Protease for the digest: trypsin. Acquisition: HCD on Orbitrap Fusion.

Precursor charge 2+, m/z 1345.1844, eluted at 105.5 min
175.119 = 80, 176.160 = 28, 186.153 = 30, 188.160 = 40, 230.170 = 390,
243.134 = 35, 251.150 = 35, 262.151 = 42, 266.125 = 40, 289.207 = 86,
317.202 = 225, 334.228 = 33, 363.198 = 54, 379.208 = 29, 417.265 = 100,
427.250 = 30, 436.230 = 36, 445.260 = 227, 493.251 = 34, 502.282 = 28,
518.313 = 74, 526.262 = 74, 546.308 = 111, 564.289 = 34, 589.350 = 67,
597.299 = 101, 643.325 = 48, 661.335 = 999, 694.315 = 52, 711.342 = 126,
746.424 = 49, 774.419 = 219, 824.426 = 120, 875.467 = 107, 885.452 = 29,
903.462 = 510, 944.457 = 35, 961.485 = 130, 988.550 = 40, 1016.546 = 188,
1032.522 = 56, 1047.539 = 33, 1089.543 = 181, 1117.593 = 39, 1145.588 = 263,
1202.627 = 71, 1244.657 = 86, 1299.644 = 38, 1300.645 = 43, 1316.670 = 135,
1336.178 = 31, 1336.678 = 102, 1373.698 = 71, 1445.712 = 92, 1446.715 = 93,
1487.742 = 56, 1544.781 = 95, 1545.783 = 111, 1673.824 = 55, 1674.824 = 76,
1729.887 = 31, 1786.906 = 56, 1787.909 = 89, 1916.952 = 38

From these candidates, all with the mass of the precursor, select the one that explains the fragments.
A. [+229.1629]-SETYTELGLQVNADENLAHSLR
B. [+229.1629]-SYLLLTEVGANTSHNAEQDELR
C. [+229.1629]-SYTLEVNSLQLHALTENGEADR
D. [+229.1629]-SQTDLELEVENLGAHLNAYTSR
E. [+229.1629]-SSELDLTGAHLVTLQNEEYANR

D.

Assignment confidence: secure
Interpreted peaks:
- 175.119: y1 +R
- 262.151: y2 +S
- 363.198: y3 +T
- 526.262: y4 +Y
- 597.299: y5 +A
- 711.342: y6 +N
- 824.426: y7 +L
- 961.485: y8 +H
- 1032.522: y9 +A
- 1089.543: y10 +G
- 1202.627: y11 +L
- 1316.670: y12 +N
- 1445.712: y13 +E
- 1544.781: y14 +V
- 1673.824: y15 +E
- 1786.906: y16 +L
- 317.202: b1 +[+229.1629]-S
- 445.260: b2 +Q
- 546.308: b3 +T
- 661.335: b4 +D
- 774.419: b5 +L
- 903.462: b6 +E
- 1016.546: b7 +L
- 1145.588: b8 +E
- 1244.657: b9 +V
- 1373.698: b10 +E
- 1487.742: b11 +N
- 694.315: y6-NH3
- 944.457: y8-NH3
- 1299.644: y12-NH3
- 427.250: b2-H2O
- 643.325: b4-H2O
- 885.452: b6-H2O
- 289.207: a1
- 417.265: a2
- 518.313: a3
- 746.424: a5
- 875.467: a6
- 988.550: a7
- 1117.593: a8
- 1336.178: parent-H2O++
- 1336.678: parent-NH3++
- 243.134: int. LE
- 251.150: int. HL
- 266.125: int. GAH
- 379.208: int. LGAH
- 436.230: int. AHLN
- 230.170: cleaved tag
- 1300.645: y12-NH3 isotope
- 1446.715: y13 isotope
- 1545.783: y14 isotope
- 1674.824: y15 isotope
- 1787.909: y16 isotope